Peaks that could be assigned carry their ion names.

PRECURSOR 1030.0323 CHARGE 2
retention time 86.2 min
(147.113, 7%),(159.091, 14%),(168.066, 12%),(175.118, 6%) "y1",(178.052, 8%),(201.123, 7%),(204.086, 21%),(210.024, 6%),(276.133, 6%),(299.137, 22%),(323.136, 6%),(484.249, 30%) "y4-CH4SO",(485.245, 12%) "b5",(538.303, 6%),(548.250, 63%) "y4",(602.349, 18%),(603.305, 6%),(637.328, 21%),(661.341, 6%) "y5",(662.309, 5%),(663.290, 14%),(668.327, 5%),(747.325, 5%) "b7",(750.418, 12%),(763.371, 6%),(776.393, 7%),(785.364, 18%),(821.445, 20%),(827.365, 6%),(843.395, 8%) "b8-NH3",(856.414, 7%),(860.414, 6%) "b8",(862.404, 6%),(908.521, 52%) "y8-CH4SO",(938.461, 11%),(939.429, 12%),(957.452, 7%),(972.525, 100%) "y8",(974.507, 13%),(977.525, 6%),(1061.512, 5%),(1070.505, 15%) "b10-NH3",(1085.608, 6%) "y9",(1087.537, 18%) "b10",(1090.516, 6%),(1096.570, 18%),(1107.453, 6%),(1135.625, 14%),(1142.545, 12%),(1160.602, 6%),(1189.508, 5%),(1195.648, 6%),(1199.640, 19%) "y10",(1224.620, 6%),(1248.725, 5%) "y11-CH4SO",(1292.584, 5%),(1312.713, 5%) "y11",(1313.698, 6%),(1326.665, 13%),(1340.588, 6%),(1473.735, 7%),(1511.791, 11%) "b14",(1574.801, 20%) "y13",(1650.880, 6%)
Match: GEANLDFLNIPLTIPEM(+15.99)R
Estimated probability: 0.85
Also possible: none found
PTMs: oxidation on M17
Molecular formula: C91H147N23O29S
Theoretical neutral mass: 2058.0456 Da
Error: +2.2 ppm
Explained intensity: 47%
Bond coverage: 8 of 17
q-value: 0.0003
Protein's organism: Homo sapiens
Observed mass: 2058.050 Da
Termini: one end was not made by the enzyme
Order taken from the database: G1-L5, D6-F7, P11-T13, P15-M17

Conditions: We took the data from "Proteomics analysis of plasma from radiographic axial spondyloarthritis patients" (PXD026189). Origin (species): Homo sapiens. For digestion, trypsin was used. Instrument | Q Exactive HF.